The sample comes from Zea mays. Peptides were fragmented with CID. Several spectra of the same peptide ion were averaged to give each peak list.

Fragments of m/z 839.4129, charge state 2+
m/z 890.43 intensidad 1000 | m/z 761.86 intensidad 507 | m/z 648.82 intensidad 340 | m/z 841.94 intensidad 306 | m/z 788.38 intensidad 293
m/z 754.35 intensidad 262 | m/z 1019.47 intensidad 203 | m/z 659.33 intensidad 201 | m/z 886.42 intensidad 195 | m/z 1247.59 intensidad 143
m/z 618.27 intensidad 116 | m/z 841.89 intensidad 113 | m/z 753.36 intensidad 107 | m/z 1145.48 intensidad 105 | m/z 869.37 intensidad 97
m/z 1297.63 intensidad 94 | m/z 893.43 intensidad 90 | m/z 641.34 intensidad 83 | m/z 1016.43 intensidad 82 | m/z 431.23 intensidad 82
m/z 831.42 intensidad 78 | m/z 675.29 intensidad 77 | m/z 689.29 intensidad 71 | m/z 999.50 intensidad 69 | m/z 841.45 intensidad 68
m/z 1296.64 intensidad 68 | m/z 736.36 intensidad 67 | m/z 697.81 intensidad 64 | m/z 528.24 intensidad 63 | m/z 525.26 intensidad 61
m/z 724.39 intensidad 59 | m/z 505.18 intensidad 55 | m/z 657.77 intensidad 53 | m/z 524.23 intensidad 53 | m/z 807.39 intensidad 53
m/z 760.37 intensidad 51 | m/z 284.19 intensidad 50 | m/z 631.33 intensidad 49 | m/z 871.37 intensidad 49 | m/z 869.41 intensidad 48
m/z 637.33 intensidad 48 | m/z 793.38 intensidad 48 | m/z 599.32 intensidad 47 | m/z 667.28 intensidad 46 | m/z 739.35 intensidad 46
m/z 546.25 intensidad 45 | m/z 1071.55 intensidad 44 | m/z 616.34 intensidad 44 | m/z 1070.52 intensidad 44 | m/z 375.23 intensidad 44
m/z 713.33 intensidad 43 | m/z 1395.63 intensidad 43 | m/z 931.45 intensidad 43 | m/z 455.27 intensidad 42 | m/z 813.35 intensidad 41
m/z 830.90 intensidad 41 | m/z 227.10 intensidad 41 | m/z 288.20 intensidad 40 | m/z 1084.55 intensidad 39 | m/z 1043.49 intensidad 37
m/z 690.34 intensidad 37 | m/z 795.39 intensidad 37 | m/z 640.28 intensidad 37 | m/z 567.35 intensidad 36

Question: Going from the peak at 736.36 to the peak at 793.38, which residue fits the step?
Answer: Observed difference: 57.02. Matching residue: glycine (G). Residue mass: 57.02.

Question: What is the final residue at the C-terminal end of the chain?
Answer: Residue: arginine (R).

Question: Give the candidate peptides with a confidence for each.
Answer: AVLM[Oxidation]DLEPGTMESIR [0.99]

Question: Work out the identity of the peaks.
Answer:
227.10 internal-EP
284.19 b3
288.20 y2
375.23 y3
431.23 b4
505.18 internal-M[Oxidation]DLE
528.24 b5-H2O
546.25 b5
659.33 b6
689.29 y12-NH3(2+)
697.81 y12(2+)
724.39 b7-CH4SO
736.36 y6
754.35 y13(2+)
760.37 a7
788.38 b7
793.38 y7
830.90 parent-NH3(2+)
890.43 y8
1019.47 y9
1043.49 b10
1247.59 y11

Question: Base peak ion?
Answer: Ion y8 is the peak at m/z 890.43: the last 8 residues (PGTMESIR), charge 1+.

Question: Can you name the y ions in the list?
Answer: y2, y3, y6, y7, y8, y9, y11, y12 and y13.

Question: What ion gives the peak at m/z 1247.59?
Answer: m/z 1247.59 corresponds to y11, i.e. the last 11 residues (DLEPGTMESIR), charge 1+.